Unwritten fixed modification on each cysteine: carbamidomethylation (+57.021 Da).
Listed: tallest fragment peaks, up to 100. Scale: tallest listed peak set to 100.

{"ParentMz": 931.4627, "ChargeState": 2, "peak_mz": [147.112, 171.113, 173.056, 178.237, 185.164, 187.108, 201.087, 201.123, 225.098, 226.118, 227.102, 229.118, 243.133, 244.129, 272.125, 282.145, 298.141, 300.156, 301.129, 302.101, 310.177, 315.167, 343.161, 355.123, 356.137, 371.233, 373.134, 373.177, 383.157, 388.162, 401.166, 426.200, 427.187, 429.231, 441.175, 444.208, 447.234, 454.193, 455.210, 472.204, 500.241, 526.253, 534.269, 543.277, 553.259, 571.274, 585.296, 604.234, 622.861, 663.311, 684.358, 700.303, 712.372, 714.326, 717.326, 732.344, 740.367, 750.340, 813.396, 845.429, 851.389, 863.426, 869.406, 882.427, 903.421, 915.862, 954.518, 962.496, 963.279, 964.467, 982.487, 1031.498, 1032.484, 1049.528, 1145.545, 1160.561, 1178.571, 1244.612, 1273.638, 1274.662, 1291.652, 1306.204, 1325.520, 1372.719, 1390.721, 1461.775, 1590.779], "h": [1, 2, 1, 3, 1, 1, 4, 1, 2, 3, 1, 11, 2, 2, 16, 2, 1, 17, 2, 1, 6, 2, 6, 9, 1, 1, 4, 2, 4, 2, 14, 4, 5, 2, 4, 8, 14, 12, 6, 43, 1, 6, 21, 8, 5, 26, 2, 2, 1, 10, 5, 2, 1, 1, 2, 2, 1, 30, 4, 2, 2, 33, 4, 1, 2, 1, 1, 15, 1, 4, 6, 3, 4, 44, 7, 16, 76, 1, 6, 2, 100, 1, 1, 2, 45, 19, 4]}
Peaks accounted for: y1 147.112, y2 310.177, y3 447.234, y4 534.269, y5 663.311, y6 750.340, y7 863.426, y8 962.496, y9 1049.528, y10 1178.571, y11 1291.652, y12 1390.721, b2 173.056, b3 272.125, b4 401.166, b5 472.204, b6 571.274, b7 684.358, b8 813.396, y10-18 1160.561, y11-18 1273.638, y12-18 1372.719, b4-18 383.157, b5-18 454.193, b6-18 553.259, b9-18 882.427, a3 244.129, a5 444.208, a6 543.277, internal AV 171.113, internal SV 187.108, internal EA 201.087, internal LS 201.123, internal SH 225.098, internal VE 229.118, internal IE 243.133, internal VEA-18 282.145, internal VEA 300.156, internal HY 301.129, internal SHY 388.162, internal SESH 441.175
Best hit: GDVEAVIESVLSESHYK (confidence 0.99)
Modifications: none
Calculated monoisotopic mass: 1860.9105 Da
Precursor mass error: +0.2 ppm
Bond coverage: 15 of 16
Protein match: RNA methyltransferase (LOC113506958, A0A7E5WZI3)
Neutral mass: 1860.911 Da
Order not fixed by the main ion series: G1-D2

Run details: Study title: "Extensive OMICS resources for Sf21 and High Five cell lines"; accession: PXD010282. Species listed for the study: Spodoptera frugiperda and Trichoplusia ni. The protease used was trypsin. Multiply charged fragments may be listed at their singly charged m/z, since the data were charge-deconvoluted.